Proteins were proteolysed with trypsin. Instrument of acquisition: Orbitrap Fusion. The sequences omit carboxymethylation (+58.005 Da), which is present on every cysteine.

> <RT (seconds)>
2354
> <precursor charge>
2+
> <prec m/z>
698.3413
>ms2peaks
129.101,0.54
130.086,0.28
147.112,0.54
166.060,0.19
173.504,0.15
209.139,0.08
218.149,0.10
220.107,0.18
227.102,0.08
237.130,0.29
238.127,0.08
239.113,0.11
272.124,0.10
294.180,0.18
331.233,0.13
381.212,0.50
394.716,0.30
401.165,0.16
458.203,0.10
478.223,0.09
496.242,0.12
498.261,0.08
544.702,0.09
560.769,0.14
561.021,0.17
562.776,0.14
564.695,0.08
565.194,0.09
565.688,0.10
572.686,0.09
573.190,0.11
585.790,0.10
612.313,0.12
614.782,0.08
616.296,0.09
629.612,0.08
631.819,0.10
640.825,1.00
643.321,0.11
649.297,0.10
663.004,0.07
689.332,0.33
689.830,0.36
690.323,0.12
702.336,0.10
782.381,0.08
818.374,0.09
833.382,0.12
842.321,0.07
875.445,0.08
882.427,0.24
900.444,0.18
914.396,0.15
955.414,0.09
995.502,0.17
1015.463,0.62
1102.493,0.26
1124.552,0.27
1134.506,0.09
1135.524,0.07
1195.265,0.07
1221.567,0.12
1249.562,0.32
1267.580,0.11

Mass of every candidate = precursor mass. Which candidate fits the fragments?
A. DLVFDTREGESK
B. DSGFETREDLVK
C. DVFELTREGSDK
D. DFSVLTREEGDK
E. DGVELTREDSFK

E

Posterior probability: 99%
Fragment matches: 147.112 (y1 +K), 294.180 (y2 +F), 381.212 (y3 +S), 496.242 (y4 +D), 882.427 (y7 +TRE), 995.502 (y8 +L), 498.261 (y8++), 1124.552 (y9 +E), 562.776 (y9++), 612.313 (y10++ +V), 640.825 (y11++ +G), 272.124 (b3 +DGV), 401.165 (b4 +E), 900.444 (b8), 1015.463 (b9 +D), 1102.493 (b10 +S), 1249.562 (b11 +F), 129.101 (y1-H2O), 130.086 (y1-NH3), 478.223 (y4-H2O), 631.819 (y11-H2O++), 1221.567 (a11), 689.332 (p-H2O++), 689.830 (p-NH3++)